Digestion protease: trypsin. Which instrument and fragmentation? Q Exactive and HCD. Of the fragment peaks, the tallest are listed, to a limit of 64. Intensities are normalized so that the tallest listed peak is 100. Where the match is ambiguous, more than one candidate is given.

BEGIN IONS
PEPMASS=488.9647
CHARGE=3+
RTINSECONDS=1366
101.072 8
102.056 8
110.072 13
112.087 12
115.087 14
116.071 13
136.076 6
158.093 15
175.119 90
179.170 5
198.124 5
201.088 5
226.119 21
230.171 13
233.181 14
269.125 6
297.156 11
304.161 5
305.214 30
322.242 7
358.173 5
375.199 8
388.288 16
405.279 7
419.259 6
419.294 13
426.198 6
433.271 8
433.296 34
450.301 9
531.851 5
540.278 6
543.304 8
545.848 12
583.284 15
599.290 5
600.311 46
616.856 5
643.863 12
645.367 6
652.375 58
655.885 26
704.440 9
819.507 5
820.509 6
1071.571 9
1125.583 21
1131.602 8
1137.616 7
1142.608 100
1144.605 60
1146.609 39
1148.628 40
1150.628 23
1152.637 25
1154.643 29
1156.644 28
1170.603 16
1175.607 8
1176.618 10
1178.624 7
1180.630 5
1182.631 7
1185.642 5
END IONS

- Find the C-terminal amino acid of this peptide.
  Arginine, symbol R.

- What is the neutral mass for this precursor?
  M = (m/z − 1.00728) × 3 = 1463.872 Da.

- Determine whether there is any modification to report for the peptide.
  Yes, it is modified: a TMTpro tag on the N-terminus and a TMTpro tag on K2.

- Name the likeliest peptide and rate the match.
    (tmtpro)-QK(tmtpro)PQAER, near certain

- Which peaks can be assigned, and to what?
  175.119 y1 | 304.161 y2 | 375.199 y3 | 600.311 y5 | 433.271 b1 | 433.296 b2²⁺ | 545.848 b4²⁺ | 158.093 y1-NH3 | 358.173 y3-NH3 | 583.284 y5-NH3 | 405.279 a1 | 297.156 internal-PQA | 426.198 internal-PQAE | 101.072 immonium Q | 102.056 immonium E | 112.087 immonium R-NH3 | 305.214 whole tag

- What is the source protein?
  Elongation factor 1-gamma (EEF1G, P26641), residues 242 to 248.

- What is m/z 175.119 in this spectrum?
  The signal at m/z 175.119 is annotated y1: the last residue (R), charge 1+.

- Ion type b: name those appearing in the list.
  b1, b2 and b4.

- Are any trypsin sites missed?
  No missed cleavages.